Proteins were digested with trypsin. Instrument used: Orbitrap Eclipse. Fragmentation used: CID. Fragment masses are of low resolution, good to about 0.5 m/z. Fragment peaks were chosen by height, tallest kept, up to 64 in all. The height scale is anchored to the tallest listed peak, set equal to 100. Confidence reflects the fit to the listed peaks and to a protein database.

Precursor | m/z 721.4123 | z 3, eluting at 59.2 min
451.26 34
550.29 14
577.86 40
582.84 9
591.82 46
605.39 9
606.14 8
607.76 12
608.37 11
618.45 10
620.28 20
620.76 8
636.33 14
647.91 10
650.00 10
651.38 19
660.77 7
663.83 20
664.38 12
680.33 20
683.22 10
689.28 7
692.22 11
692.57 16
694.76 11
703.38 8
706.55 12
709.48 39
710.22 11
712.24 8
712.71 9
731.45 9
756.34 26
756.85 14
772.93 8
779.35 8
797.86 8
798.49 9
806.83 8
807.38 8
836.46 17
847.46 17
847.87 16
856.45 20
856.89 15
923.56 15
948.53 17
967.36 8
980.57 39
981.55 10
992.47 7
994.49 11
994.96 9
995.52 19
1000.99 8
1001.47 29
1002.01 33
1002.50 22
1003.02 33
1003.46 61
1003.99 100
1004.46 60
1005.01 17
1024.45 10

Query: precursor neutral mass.
It comes to 2161.215 Da, via (m/z − 1.00728) × 3.

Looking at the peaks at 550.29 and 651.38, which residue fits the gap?
Taking the difference yields 101.09, in agreement with threonine (T), residue mass 101.05.

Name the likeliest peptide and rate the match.
[TMTpro]-TIVLC[Carbamidomethyl]GPHGSGQTVK[TMTpro] - confident, 99%

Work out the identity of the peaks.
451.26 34 y1
550.29 14 y2
577.86 40 ?
582.84 9 ?
591.82 46 b8(2+)
605.39 9 ?
606.14 8 ?
607.76 12 y9(2+)
608.37 11 ?
618.45 10 b3
620.28 20 b9(2+)
620.76 8 ?
636.33 14 y10(2+)
647.91 10 ?
650.00 10 ?
651.38 19 y3
660.77 7 ?
663.83 20 b10(2+)
664.38 12 ?
680.33 20 ?
683.22 10 ?
689.28 7 ?
692.22 11 ?
692.57 16 b11(2+)
694.76 11 ?
703.38 8 ?
706.55 12 ?
709.48 39 ?
710.22 11 ?
712.24 8 ?
712.71 9 ?
731.45 9 b4
756.34 26 b12(2+)
756.85 14 ?
772.93 8 y12(2+)
779.35 8 ?
797.86 8 ?
798.49 9 ?
806.83 8 b13(2+)
807.38 8 ?
836.46 17 y5
847.46 17 ?
847.87 16 ?
856.45 20 b14(2+)
856.89 15 ?
923.56 15 y6
948.53 17 b6
967.36 8 ?
980.57 39 y7
981.55 10 y7 13C
992.47 7 ?
994.49 11 ?
994.96 9 ?
995.52 19 ?
1000.99 8 ?
1001.47 29 ?
1002.01 33 ?
1002.50 22 ?
1003.02 33 ?
1003.46 61 ?
1003.99 100 ?
1004.46 60 ?
1005.01 17 ?
1024.45 10 ?

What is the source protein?
2-hydroxy-3-oxopropionate reductase (J4032_12145, A0ABY3WLH4), residues 168 to 182; it is shared, with other genes numbering 1.